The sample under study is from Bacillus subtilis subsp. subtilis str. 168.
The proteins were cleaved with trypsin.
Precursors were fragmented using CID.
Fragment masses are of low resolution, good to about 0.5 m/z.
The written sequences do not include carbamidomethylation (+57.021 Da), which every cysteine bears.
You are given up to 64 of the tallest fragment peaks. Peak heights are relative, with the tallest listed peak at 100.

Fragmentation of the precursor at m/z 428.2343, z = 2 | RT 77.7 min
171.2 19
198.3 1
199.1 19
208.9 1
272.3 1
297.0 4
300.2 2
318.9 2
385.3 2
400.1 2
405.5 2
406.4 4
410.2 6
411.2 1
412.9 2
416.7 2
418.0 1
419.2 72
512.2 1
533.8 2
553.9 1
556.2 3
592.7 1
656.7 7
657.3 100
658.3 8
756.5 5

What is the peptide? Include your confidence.
VVTDFFK [strong, 90%]

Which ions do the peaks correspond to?
  171.2 a2
  199.1 b2
  419.2 precursor-H2O^2+
  556.2 y4
  657.3 y5
  658.3 y5 isotope
  756.5 y6